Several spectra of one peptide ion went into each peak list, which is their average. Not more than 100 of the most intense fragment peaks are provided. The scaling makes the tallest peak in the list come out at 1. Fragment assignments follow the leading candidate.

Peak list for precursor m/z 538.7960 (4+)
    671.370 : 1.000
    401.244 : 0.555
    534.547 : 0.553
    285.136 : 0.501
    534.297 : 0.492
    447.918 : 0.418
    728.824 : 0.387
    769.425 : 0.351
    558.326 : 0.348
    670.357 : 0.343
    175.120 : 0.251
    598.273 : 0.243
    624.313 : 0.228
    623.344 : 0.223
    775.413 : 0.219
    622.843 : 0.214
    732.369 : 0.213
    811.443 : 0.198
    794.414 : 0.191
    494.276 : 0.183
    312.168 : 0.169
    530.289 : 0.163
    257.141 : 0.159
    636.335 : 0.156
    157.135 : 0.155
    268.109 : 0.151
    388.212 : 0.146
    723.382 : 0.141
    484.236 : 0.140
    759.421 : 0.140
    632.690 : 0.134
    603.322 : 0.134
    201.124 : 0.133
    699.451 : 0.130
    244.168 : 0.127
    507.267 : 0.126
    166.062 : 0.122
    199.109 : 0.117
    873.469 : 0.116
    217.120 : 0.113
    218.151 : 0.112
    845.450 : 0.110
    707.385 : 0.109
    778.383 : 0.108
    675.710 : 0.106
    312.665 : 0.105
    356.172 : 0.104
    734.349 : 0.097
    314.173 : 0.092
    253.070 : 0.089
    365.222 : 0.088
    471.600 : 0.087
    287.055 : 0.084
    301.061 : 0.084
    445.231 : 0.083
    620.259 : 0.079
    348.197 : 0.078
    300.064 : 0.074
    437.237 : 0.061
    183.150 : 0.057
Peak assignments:
m/z 175.120: y1
m/z 401.244: y6++
m/z 494.276: y8++
m/z 558.326: y9++
m/z 622.843: y10++
m/z 671.370: y11++
m/z 447.918: y11+++
m/z 471.600: y12+++
m/z 632.690: y16+++
m/z 811.443: b7
m/z 624.313: b5-NH3
m/z 312.168: b5-H2O++
m/z 312.665: b5-NH3++
m/z 723.382: b6-NH3
m/z 794.414: b7-NH3
m/z 534.297: prec-H2O++++
m/z 534.547: prec-NH3++++
m/z 623.344: y10++ isotope
Proposed peptide: QQIRDVAPEKADLPRPYR
Estimated confidence: 90%
Mods: none
Formula: C94H154N30O28
Cleavages seen: 8 of 17
Organism: Escherichia coli
Order not fixed by the main ion series: I3-V6, A11-D12, L13-Y17

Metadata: The sample derives from Escherichia coli. The spectra were recorded with HCD fragmentation.